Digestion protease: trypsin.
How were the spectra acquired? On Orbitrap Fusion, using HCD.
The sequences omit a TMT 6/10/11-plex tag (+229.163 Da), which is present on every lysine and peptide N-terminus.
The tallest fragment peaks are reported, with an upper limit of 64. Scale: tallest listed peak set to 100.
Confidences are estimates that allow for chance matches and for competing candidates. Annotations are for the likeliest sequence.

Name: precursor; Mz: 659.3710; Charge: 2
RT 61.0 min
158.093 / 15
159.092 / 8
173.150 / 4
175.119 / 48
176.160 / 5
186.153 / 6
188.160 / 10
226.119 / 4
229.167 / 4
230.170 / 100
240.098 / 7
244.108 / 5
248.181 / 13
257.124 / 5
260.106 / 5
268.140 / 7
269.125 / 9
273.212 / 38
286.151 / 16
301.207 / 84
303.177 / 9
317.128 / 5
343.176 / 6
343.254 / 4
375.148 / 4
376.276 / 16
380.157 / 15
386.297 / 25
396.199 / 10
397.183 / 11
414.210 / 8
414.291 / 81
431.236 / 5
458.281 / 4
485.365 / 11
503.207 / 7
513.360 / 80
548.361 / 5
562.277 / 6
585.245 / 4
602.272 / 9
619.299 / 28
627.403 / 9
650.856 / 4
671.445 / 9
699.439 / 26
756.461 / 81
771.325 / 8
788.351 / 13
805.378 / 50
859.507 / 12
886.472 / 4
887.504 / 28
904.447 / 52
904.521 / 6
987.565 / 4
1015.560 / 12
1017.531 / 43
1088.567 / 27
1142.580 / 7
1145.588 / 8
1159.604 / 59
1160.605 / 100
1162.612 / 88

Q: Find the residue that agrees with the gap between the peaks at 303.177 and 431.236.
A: The step is 128.059; glutamine (Q) has residue mass 128.059 and matches it.

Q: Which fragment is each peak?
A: y1 +R = 175.119, y2 +Q = 303.177, y3 +Q = 431.236, y4 +M = 562.277, y5 +G = 619.299, y6 +W = 805.378, y7 +V = 904.447, y8 +I = 1017.531, b1 +A = 301.207, b2 +I = 414.291, b3 +V = 513.360, b4 +W = 699.439, b5 +G = 756.461, b6 +M = 887.504, b7 +Q = 1015.560, y1-NH3 = 158.093, y2-NH3 = 286.151, y3-NH3 = 414.210, y5-NH3 = 602.272, y6-NH3 = 788.351, a1 = 273.212, a2 = 386.297, a3 = 485.365, a4 = 671.445, a6 = 859.507, a7 = 987.565, precursor-NH3²⁺ = 650.856, internal WG = 244.108, internal QQ = 257.124, internal MQ = 260.106, internal GMQ = 317.128, internal VWG = 343.176, internal WGM = 375.148, internal WGMQ = 503.207, imm(W) = 159.092, tag ion = 230.170

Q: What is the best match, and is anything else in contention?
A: AIVWGMQQR
Confidence in the match: very strong, 99%

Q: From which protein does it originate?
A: ATP-citrate synthase (Q6AWP8), residues 511 to 519; number of other genes with the same peptide: 1.

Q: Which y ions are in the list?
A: y1, y2, y3, y4, y5, y6, y7 and y8.